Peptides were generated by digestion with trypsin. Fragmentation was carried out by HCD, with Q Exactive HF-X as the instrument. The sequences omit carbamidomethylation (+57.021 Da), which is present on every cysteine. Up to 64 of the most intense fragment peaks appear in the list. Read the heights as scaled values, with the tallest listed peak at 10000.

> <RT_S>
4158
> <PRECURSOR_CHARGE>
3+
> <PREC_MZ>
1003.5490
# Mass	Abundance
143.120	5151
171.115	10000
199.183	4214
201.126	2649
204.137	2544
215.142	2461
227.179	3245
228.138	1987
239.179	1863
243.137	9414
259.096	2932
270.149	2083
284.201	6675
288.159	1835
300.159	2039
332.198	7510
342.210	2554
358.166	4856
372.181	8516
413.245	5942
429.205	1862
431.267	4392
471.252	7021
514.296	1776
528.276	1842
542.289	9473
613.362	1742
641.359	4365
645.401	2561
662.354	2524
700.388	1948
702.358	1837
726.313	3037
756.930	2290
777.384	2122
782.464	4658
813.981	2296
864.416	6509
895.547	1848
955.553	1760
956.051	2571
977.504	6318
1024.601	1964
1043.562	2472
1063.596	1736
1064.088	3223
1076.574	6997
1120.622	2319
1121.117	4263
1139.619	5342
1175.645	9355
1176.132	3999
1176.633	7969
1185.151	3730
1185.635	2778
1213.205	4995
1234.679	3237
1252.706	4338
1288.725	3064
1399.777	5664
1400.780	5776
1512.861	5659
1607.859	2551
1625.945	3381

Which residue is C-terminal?
Lysine, K.

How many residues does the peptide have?
Its length is 28 residues.

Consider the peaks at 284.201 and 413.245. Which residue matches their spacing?
Peak-to-peak difference 129.044; matches glutamate (E), residue mass 129.043.

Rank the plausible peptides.
1) AVLEEVQNSEGNIILFIDEIHTIVGAGK (99%)

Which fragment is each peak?
143.120 = a2 | 171.115 = b2 | 199.183 = int(II-CO) | 204.137 = y2 | 215.142 = int(TI) | 227.179 = int(II) | 228.138 = int(VQ) | 243.137 = int(LE) | 259.096 = int(EE) | 284.201 = b3 | 332.198 = y4 | 342.210 = int(VLE) | 358.166 = int(EEV) | 372.181 = int(LEE) | 413.245 = b4 | 431.267 = y5 | 471.252 = int(VLEE) | 514.296 = a5 | 542.289 = b5 | 613.362 = a6 | 641.359 = b6 | 645.401 = y7 | 700.388 = y13 2+ | 756.930 = y14 2+ | 782.464 = y8 | 895.547 = y9 | 955.553 = y18 2+ | 956.051 = y18 2+ iso1 | 1024.601 = y10 | 1063.596 = y20 2+ | 1120.622 = y21 2+ | 1121.117 = y21 2+ iso1 | 1139.619 = y11 | 1175.645 = y22-H2O 2+ | 1176.132 = y22-NH3 2+ | 1176.633 = y22-NH3 2+ iso1 | 1252.706 = y12 | 1399.777 = y13 | 1400.780 = y13 iso1 | 1512.861 = y14 | 1625.945 = y15

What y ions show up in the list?
y2, y4, y5, y7, y8, y9, y10, y11, y12, y13, y14, y15, y18, y20 and y21.

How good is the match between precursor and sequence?
The calculated m/z equals 1003.5361; accordingly, the error equals +12.8 ppm.

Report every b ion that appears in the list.
b2, b3, b4, b5 and b6.